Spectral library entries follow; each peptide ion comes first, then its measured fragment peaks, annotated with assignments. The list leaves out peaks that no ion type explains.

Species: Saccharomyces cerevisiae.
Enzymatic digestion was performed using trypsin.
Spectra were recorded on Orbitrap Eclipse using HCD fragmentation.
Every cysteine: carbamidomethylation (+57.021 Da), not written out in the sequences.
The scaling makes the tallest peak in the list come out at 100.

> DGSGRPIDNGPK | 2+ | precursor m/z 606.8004
(969.437 : 26) b10
(941.445 : 6) a10
(912.412 : 9) b9
(798.372 : 64) b8
(740.391 : 28) y7
(683.346 : 16) b7
(598.292 : 61) p-NH3^2
(597.793 : 27) p-H2O^2
(549.287 : 100) y11^2
(540.779 : 12) y11-NH3^2
(540.285 : 7) y11-H2O^2
(530.251 : 5) y5
(473.208 : 13) b5
(456.182 : 5) b5-NH3
(415.228 : 54) y4
(398.202 : 9) y4-NH3
(301.185 : 10) y3
(244.164 : 23) y2
(226.153 : 7) y2-H2O
Assignment confidence: 0.99

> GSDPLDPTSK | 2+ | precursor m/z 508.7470
(872.431 : 14) y8
(757.405 : 100) y7
(660.354 : 39) y6
(547.271 : 41) y5
(529.261 : 6) y5-H2O
(436.720 : 10) y8^2
(432.244 : 78) y4
(414.235 : 8) y4-H2O
(379.207 : 90) y7^2
(370.200 : 6) y7-H2O^2
(335.187 : 5) y3
(326.170 : 25) int(DPL)
(242.076 : 29) b3-H2O
(234.143 : 9) y2
(216.135 : 4) y2-H2O
(213.087 : 6) int(DP)
(211.142 : 4) int(PL)
(185.091 : 8) int(DP-CO)
(183.148 : 12) int(PL-CO)
Assignment confidence: 0.99

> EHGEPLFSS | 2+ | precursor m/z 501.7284
(879.397 : 7) b8-H2O
(810.377 : 60) b7
(792.359 : 11) b7-H2O
(782.382 : 14) a7
(663.309 : 100) b6
(645.298 : 25) b6-H2O
(550.225 : 18) b5
(532.209 : 12) b5-H2O
(453.173 : 45) b4
(435.161 : 36) b4-H2O
(428.204 : 9) y8-H2O^2
(405.692 : 15) b7^2
(324.131 : 17) b3
(322.140 : 7) y3-H2O
(306.118 : 8) b3-H2O
(267.109 : 26) b2
(249.097 : 15) b2-H2O
(193.081 : 60) y2
(175.070 : 24) y2-H2O
Assignment confidence: 0.99

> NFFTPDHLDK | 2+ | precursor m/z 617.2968
(825.407 : 47) y7
(807.394 : 12) y7-H2O
(724.361 : 74) y6
(512.285 : 22) y4
(409.186 : 25) b3
(262.117 : 29) b2
(234.123 : 100) a2
Assignment confidence: 0.99